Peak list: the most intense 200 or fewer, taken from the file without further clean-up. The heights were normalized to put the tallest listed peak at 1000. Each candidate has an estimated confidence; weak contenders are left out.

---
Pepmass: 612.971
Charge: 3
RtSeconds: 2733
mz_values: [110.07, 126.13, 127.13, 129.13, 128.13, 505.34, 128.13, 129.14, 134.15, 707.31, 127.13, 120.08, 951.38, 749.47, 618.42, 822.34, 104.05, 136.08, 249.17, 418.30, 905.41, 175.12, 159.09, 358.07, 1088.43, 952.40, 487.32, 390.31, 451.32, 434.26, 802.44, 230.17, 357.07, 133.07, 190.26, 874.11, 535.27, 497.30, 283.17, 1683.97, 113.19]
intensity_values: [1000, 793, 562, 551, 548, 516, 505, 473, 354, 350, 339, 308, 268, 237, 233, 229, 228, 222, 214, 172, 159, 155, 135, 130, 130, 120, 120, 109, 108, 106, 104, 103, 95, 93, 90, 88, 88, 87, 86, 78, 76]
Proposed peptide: (tmtpro)-ISIMHEDWC(cam)WR
Assignment confidence: 99%
PTMs: a TMTpro tag on the N-terminus and carbamidomethylation on C9 | Share of listed intensity explained: 77% | Bonds covered: 8 of 10 | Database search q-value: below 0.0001 | Protein match: BOS complex subunit NOMO1 (Nomo1, Q6GQT9) | Protein's organism: Mus musculus | Measured neutral mass: 1835.891 Da | Stretches of unproven order: W8-W10
Fragment annotation: 104.05 = imm M | 110.07 = imm H | 126.13 = reporter ion | 127.13 = reporter ion | 127.13 = reporter ion | 128.13 = reporter ion | 128.13 = reporter ion | 129.13 = reporter ion | 129.14 = reporter ion | 134.15 = reporter ion | 159.09 = imm W | 175.12 = y1 | 390.31 = a1 | 418.30 = b1 | 487.32 = b2-H2O | 505.34 = b2 | 618.42 = b3 | 707.31 = y4 | 749.47 = b4 | 822.34 = y5 | 951.38 = y6 | 1088.43 = y7

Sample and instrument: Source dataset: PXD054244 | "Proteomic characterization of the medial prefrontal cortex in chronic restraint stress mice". Sampled organism(s): Mus musculus. The sample: material: medial prefrontal cortex. Digested with trypsin. Acquisition instrument: Orbitrap Fusion Lumos.